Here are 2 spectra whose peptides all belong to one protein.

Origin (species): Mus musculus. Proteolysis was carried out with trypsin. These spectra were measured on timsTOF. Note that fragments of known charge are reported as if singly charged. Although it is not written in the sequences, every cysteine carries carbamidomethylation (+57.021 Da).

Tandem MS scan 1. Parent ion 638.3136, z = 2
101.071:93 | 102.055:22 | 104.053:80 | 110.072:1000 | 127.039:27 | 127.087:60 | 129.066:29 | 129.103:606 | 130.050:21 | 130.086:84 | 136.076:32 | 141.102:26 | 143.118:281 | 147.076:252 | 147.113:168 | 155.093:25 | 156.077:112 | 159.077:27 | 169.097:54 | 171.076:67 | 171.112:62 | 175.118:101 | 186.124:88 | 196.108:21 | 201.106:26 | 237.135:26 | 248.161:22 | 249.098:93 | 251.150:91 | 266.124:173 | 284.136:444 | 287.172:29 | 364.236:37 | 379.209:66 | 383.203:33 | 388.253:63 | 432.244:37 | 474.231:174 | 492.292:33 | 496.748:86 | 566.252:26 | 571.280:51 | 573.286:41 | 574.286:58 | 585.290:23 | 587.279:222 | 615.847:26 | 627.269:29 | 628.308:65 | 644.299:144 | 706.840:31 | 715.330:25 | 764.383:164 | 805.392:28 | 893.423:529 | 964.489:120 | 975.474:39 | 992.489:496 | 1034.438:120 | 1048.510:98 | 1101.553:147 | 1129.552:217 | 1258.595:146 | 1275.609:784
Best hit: RNQLHDEVHQ (0.98)
Ions assigned:
immonium Q	101.071
immonium E	102.055
immonium H	110.072
y1-H2O	129.066
y1-NH3	130.050
y1	147.076
y2-H2O	266.124
y2	284.136
int(QLH)	379.209
y3	383.203
b8(2+)	496.748
y5	627.269
b6	764.383
b7	893.423
a8	964.489
b8-NH3	975.474
b8	992.489
a9	1101.553
b9	1129.552

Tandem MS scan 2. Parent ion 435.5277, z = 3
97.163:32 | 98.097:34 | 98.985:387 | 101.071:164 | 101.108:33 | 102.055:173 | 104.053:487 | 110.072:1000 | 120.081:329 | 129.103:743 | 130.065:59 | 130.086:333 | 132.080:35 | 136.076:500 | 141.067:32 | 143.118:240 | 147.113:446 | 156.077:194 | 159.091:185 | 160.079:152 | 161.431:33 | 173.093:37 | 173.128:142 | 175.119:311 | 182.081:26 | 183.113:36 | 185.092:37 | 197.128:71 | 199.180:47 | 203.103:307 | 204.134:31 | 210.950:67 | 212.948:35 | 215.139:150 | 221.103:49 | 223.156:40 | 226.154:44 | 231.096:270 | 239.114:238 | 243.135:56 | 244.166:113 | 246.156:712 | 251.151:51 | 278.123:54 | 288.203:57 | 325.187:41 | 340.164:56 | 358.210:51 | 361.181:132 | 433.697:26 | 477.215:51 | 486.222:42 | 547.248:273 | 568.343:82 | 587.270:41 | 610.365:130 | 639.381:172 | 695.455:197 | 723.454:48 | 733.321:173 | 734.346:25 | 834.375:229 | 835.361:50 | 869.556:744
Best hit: MTTHTWGEDAR (0.99)
Ions assigned:
immonium E	102.055
immonium M	104.053
immonium H	110.072
immonium W	159.091
y1	175.119
y2	246.156
int(TTH)	340.164
y3	361.181
y8-H2O(2+)	477.215
y8(2+)	486.222
y5	547.248
y10(2+)	587.270
y6	733.321
y7	834.375

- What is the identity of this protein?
  Neuroendocrine convertase 2 (Pcsk2, P21661).

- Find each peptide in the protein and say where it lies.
  RNQLHDEVHQ (418-427), MTTHTWGEDAR (554-564).

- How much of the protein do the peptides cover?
  The sequence coverage is 21 of 637 residues, equal to 3%.